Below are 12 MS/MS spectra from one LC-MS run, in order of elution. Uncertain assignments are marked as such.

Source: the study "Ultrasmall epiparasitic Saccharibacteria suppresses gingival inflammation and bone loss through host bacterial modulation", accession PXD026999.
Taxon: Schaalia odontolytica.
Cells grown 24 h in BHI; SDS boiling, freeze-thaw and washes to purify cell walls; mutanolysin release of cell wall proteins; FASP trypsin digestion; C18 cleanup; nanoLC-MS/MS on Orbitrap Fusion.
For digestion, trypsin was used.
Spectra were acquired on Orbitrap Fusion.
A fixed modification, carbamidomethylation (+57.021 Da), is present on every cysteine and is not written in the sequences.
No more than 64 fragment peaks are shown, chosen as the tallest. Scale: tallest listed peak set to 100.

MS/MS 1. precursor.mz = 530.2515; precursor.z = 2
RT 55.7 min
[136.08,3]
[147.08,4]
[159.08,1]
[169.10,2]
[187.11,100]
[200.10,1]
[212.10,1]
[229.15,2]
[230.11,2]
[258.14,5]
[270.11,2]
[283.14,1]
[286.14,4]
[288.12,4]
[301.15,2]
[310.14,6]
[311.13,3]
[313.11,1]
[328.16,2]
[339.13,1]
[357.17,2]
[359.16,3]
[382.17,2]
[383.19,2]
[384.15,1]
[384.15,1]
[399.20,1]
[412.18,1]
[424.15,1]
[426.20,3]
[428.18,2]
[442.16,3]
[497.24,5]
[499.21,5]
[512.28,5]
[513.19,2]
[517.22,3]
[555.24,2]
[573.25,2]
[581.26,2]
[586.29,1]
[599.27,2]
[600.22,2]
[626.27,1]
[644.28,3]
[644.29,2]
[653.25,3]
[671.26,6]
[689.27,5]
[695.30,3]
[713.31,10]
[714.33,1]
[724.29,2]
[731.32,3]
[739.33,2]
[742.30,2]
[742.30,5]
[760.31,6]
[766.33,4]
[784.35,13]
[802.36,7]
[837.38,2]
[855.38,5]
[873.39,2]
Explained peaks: no ion series assigned
First choice: none found

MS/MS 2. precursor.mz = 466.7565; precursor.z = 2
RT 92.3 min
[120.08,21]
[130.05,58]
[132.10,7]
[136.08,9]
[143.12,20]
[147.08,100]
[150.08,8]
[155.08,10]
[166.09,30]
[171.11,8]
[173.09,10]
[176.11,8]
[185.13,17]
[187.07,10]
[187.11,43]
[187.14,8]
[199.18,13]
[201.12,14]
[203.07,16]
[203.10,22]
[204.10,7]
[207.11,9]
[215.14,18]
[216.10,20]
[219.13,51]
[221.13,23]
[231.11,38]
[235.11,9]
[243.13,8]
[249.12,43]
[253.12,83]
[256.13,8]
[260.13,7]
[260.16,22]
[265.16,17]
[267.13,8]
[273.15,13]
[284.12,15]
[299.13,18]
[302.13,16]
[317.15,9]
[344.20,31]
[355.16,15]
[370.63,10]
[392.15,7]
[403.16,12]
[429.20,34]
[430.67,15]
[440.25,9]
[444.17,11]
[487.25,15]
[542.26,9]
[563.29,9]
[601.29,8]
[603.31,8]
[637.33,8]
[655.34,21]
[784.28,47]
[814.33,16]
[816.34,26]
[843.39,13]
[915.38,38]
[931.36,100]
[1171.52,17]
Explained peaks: no ion series assigned
First choice: no peptide assigned

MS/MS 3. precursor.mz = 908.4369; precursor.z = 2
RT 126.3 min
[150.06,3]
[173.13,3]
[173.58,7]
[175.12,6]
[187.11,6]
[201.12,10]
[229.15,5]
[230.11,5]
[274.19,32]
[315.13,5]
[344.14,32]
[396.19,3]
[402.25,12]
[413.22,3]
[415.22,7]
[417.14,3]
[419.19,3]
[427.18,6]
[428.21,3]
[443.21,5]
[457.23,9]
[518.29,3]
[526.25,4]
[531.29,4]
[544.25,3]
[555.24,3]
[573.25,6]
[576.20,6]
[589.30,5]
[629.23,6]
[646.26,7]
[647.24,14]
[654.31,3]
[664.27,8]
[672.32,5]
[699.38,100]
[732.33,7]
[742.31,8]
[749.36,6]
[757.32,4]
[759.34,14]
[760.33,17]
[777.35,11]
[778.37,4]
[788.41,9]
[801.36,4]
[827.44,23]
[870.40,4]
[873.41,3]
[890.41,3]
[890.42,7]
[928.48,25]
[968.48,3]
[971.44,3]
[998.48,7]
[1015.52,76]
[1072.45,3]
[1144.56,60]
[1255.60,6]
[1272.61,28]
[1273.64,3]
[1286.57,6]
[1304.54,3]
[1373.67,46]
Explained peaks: y1+ 175.12; y4+ 402.25; y5+ 531.29; y7+ 699.38; y8+ 827.44; y9+ 928.48; y10+ 1015.52; y11+ 1144.56; y12+ 1272.61; y13+ 1373.67; b3+ 344.14; b4+ 443.21; b5+ 544.25; b6+ 672.32; b7+ 801.36; y10-NH3+ 998.48; y12-NH3+ 1255.60; b5-H2O+ 526.25; b6-H2O+ 654.31; b9-H2O+ 971.44; a2+ 201.12; a4+ 415.22; TQ internal 230.11; AEGG internal 315.13
First choice: VEDVTQESTQPAEGGLR
Est. probability: 99%
Calculated monoisotopic mass: 1814.8646 Da

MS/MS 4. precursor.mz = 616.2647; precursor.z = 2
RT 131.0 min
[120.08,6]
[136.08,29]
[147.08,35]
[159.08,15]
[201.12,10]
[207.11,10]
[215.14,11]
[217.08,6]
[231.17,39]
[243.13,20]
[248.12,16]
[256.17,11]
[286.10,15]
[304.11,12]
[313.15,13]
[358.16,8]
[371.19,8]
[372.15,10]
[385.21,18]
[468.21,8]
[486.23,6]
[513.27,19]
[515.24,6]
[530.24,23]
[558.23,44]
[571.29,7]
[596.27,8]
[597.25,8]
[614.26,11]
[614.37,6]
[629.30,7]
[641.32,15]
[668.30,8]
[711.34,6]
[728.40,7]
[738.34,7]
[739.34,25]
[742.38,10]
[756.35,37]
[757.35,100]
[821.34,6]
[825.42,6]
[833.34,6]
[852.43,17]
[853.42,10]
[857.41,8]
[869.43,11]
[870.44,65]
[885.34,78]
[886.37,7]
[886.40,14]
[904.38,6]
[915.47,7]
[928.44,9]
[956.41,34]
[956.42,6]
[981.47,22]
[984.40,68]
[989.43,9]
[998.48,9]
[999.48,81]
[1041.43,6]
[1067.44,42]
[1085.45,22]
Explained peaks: y2+ 147.08; y3+ 248.12; b5+ 558.23; b8+ 885.34; b9+ 984.40; b10+ 1085.45; b10-H2O+ 1067.44; a2+ 207.11; a5+ 530.24; a9+ 956.41; imm Y 136.08
First choice: YADAHPDDVTGA
Est. probability: 60%

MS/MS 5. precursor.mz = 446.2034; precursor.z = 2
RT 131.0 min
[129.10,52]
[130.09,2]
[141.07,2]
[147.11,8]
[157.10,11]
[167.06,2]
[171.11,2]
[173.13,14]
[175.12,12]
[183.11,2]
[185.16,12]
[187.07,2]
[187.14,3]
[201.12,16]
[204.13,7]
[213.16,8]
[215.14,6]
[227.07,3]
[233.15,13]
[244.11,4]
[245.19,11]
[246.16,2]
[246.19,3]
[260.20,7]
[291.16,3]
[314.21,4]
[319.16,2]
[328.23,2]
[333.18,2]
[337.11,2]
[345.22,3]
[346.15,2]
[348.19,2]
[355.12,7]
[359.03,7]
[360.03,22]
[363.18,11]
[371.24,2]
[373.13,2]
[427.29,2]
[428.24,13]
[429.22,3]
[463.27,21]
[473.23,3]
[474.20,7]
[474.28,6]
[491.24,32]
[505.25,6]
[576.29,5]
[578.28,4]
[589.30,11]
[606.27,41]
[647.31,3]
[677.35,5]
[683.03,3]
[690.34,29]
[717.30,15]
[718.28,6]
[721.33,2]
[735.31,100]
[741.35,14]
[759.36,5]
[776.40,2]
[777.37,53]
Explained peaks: y1+ 175.12; y3+ 363.18; y4+ 491.24; y5+ 606.27; y6+ 735.31; b2+ 157.10; y3-NH3+ 346.15; y4-H2O+ 473.23; y6-NH3+ 718.28; a2+ 129.10; EDQ-H2O internal 355.12; EDQ internal 373.13
First choice: GVEDQMGR
Est. probability: 85%
Calculated monoisotopic mass: 890.3916 Da

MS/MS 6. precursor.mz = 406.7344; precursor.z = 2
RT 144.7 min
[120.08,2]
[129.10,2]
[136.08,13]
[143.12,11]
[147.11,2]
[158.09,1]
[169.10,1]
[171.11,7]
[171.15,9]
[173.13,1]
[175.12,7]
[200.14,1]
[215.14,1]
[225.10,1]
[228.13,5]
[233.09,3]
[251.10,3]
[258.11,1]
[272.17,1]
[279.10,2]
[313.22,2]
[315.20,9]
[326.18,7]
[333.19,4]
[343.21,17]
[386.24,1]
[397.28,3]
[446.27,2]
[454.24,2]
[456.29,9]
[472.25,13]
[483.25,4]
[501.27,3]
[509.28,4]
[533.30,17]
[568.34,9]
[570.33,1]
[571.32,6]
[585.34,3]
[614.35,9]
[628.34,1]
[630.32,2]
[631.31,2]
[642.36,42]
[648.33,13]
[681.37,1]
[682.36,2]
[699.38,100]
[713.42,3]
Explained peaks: y1+ 175.12; y4+ 472.25; y5+ 571.32; y6+ 642.36; b2+ 171.11; y1-NH3+ 158.09; y4-H2O+ 454.24; a2+ 143.12
First choice: AVAVPAER
Est. probability: 50%
Other possibilities: AVADALPR, probability 20%
More than one peptide fits the precursor and some of the fragments.

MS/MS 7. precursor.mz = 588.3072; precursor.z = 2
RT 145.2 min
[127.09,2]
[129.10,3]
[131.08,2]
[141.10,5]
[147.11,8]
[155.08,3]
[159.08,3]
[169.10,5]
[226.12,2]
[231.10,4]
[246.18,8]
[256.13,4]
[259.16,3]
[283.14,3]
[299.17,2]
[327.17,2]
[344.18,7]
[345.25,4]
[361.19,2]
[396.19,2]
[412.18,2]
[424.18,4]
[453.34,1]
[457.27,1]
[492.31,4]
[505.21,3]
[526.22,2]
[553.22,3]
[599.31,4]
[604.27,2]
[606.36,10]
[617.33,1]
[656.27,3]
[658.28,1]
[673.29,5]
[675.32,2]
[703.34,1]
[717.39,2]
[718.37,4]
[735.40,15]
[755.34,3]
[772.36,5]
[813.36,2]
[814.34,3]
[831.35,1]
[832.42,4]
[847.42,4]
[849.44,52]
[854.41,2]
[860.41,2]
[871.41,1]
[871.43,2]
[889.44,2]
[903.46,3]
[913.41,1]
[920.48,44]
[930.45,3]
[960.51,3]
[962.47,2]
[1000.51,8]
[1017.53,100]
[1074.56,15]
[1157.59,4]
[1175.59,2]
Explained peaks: no ion series assigned
First choice: not identified

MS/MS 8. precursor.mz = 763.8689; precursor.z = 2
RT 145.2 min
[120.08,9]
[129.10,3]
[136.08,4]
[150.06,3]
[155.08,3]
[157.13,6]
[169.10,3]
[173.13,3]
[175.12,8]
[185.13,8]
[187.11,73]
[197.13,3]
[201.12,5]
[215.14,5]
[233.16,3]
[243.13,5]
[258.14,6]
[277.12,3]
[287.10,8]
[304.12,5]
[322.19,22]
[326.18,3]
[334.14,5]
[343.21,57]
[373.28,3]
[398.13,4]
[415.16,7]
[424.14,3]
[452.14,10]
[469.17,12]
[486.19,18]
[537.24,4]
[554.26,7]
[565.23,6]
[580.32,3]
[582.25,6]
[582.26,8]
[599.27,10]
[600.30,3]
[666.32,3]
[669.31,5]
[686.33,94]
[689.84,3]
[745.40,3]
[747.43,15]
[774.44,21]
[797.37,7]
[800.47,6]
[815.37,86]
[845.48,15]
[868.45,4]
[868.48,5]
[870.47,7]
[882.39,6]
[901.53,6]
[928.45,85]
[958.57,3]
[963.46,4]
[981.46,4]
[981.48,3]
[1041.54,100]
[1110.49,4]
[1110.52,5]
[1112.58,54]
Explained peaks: y1+ 175.12; y3+ 343.21; y6+ 686.33; y7+ 815.37; y8+ 928.45; y9+ 1041.54; y10+ 1112.58; b3+ 287.10; b4+ 415.16; b5+ 486.19; b6+ 599.27; y3-NH3+ 326.18; y7-H2O+ 797.37; b4-NH3+ 398.13; b5-NH3+ 469.17; b6-NH3+ 582.25; AL-CO internal 157.13; PA internal 169.10; AL internal 185.13; IE-CO internal 215.14; IE internal 243.13
First choice: DGNQALIEPMDPAR
Est. probability: 99%
Calculated monoisotopic mass: 1525.7195 Da

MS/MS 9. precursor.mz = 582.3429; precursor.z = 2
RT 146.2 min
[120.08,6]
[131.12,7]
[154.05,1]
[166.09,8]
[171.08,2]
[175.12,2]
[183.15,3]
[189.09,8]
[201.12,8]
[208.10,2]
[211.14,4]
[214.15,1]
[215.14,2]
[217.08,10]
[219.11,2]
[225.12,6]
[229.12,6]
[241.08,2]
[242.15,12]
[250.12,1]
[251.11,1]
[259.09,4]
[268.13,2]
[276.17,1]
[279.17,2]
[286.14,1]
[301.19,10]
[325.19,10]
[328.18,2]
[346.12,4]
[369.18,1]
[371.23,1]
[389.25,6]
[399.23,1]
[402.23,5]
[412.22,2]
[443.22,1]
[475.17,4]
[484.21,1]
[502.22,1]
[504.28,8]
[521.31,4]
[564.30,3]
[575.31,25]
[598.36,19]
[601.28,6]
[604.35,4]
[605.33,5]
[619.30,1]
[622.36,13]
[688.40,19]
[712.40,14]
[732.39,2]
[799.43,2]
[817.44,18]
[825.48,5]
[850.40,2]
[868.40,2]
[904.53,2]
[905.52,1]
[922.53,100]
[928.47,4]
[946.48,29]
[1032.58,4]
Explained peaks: y3+ 301.19; y4+ 402.23; y6+ 598.36; y7+ 712.40; y8+ 825.48; y9+ 922.53; b2+ 242.15; y9-H2O+ 904.53; y10-H2O+ 1032.58; b2-NH3+ 225.12; a2+ 214.15; PL-CO internal 183.15; VT internal 201.12; PL internal 211.14; PLN internal 325.19; NPVT internal 412.22; PLNPVT internal 622.36
First choice: IQPLNPVTPGK
Est. probability: 95%
Calculated monoisotopic mass: 1162.6710 Da

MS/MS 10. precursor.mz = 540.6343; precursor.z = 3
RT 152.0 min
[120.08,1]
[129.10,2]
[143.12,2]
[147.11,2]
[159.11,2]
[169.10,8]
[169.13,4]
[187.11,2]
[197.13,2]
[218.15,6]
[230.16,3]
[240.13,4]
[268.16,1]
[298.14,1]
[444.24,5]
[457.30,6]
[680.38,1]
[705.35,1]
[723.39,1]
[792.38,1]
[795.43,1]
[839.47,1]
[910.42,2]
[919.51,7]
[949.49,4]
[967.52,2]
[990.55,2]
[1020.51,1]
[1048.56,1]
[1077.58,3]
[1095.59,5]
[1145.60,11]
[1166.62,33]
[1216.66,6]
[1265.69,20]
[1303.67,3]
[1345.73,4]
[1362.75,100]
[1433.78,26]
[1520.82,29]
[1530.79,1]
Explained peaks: y1+ 147.11; y2+ 218.15; y4+ 444.24; y8+ 839.47; y9+ 967.52; y10+ 1095.59; y11+ 1166.62; y12+ 1265.69; y13+ 1362.75; y14+ 1433.78; y15+ 1520.82; b2+ 187.11; y1-H2O+ 129.10; y10-H2O+ 1077.58; b2-H2O+ 169.10; b3-H2O+ 240.13; b9-H2O+ 919.51; a2+ 159.11; PV-CO internal 169.13; PV internal 197.13; APV internal 268.16; APE internal 298.14; PVAQQR internal 680.38
First choice: VSAPVAQQRPAAPEAK
Est. probability: 99%
Calculated monoisotopic mass: 1618.8791 Da

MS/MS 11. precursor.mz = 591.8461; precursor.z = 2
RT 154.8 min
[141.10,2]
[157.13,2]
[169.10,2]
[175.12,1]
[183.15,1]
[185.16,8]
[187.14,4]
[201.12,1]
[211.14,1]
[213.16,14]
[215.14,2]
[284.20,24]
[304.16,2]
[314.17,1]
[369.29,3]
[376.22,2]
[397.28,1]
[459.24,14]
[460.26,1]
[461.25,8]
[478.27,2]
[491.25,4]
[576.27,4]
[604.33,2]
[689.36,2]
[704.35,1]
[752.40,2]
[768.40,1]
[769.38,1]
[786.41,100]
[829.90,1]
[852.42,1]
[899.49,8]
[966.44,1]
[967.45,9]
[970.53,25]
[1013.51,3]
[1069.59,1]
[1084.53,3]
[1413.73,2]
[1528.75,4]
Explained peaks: y1+ 175.12; y5+ 461.25; y6+ 576.27; y7+ 689.36; y8+ 786.41; y9+ 899.49; y10+ 970.53; b2+ 213.16; b3+ 284.20; b4+ 397.28; y8-H2O+ 768.40; y8-NH3+ 769.38; a2+ 185.16; a4+ 369.29; IP-CO internal 183.15; IP internal 211.14
First choice: IVAIPLDGSAAR
Est. probability: 99%
Calculated monoisotopic mass: 1181.6768 Da

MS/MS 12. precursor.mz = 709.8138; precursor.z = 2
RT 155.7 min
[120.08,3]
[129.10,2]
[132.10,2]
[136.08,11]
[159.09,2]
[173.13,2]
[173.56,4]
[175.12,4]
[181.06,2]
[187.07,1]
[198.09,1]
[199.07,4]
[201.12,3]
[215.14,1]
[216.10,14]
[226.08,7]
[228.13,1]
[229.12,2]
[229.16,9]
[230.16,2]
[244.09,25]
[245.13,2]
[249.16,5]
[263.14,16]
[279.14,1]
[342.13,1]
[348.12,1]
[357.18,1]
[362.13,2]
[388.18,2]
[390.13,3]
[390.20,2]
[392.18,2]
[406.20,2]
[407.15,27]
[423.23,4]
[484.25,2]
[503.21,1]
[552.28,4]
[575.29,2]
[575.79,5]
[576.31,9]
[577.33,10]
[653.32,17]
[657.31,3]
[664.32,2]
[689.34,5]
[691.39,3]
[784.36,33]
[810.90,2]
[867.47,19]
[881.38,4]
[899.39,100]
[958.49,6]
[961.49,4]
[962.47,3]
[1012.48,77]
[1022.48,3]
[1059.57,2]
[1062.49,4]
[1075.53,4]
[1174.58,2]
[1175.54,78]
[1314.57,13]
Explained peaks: y1+ 175.12; y3+ 423.23; y4+ 552.28; y5+ 653.32; y6+ 784.36; y7+ 899.39; y8+ 1012.48; y9+ 1175.54; b2+ 244.09; b3+ 407.15; y7-H2O+ 881.38; b2-H2O+ 226.08; b3-NH3+ 390.13; a2+ 216.10; ID-CO internal 201.12; ID internal 229.12; YID internal 392.18; EYI internal 406.20; imm F 120.08; imm Y 136.08
First choice: NEYIDMTEFTR
Est. probability: 98%
Calculated monoisotopic mass: 1417.6184 Da